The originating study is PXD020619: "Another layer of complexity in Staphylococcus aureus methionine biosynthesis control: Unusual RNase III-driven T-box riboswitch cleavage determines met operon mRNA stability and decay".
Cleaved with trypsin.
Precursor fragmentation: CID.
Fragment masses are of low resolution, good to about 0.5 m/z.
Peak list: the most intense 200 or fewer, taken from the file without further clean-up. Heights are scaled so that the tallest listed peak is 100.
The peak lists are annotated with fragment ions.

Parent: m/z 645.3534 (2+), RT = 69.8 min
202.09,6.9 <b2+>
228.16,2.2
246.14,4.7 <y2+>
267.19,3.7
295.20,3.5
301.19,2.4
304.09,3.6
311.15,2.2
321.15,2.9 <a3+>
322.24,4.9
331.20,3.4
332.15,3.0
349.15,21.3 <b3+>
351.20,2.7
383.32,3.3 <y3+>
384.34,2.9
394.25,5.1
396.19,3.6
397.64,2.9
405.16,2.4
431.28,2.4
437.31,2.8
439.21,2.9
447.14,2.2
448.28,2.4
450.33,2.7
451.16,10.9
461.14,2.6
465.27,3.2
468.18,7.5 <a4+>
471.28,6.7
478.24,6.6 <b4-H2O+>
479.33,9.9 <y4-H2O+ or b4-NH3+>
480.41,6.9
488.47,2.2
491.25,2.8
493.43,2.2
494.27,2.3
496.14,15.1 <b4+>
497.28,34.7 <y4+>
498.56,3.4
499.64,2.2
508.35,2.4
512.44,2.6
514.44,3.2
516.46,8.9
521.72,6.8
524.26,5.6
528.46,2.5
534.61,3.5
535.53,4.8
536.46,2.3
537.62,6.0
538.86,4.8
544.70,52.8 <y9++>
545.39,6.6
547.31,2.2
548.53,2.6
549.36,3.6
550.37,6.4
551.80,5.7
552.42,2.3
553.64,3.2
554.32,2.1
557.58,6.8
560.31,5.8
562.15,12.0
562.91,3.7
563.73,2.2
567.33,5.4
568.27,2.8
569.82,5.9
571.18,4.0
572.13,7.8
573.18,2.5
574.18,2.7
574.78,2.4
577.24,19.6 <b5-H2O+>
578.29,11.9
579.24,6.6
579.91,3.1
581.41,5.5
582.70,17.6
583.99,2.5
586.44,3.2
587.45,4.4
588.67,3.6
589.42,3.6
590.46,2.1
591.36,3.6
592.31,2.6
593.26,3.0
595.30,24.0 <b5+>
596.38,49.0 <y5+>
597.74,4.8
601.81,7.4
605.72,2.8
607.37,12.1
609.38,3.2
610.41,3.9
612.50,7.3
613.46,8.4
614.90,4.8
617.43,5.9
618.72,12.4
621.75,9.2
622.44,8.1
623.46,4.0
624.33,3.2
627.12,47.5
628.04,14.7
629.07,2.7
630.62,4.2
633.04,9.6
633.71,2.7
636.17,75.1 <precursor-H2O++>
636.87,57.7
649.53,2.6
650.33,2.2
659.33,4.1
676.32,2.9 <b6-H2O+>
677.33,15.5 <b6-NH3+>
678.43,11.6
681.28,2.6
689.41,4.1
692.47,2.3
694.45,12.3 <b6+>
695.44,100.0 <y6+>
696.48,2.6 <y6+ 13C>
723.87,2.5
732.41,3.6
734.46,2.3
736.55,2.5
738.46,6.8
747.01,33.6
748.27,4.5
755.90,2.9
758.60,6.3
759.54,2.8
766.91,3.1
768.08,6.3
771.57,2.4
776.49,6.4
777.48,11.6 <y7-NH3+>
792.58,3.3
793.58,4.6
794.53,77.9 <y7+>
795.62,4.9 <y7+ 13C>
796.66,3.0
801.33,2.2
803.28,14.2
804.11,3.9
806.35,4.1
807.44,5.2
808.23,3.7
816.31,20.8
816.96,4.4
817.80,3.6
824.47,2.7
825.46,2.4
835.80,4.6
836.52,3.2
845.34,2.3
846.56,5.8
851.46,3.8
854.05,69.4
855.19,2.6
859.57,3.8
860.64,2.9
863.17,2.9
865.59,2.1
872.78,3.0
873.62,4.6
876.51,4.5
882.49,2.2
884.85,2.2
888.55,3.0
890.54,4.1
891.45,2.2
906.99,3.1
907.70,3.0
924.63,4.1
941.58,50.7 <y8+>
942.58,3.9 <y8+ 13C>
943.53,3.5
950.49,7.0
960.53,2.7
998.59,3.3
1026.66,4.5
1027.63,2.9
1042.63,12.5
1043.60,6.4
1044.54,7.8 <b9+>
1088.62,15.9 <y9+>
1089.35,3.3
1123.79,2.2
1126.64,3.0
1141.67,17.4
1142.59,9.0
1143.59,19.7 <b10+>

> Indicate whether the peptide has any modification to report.
No, there is none to report.

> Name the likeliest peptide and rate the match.
1) SNFFVVVNHVK, 0.99